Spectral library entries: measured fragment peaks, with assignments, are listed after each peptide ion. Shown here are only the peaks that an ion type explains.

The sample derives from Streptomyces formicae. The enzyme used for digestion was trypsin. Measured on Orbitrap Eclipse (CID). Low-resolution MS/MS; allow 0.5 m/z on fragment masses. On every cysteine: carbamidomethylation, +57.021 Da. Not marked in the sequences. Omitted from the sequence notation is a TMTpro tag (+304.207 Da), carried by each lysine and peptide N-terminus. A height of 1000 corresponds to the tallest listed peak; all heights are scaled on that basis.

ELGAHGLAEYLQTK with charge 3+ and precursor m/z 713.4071
435.24,206 [b6++]
451.28,338 [y1]
491.76,229 [b7++]
527.27,277 [b8++]
552.41,542 [y2]
553.40,66 [y2 isotope]
591.78,820 [b9++]
662.45,120 [y3-H2O]
663.42,147 [y3-NH3]
673.31,1000 [b10++]
675.35,74 [b4]
680.44,610 [y3]
681.44,145 [y3 isotope]
729.88,515 [b11++]
793.39,226 [y4]
793.86,771 [b12++]
812.42,66 [b5]
835.41,171 [b13-H2O++]
844.41,234 [b13++]
956.55,214 [y5]
957.57,56 [y5 isotope]
1085.60,102 [y6]
1156.61,65 [y7]
Conf.: 0.99

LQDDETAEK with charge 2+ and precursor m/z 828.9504
418.34,216 [b1]
451.28,346 [y1]
651.39,213 [y3]
661.41,791 [b3]
752.49,212 [y4]
776.49,1000 [b4]
819.98,807 [precursor-H2O++]
881.53,568 [y5]
996.44,656 [y6]
1006.46,138 [b6]
1077.51,233 [b7]
1111.44,306 [y7]
1206.59,590 [b8]
1239.61,470 [y8]
Conf.: 0.99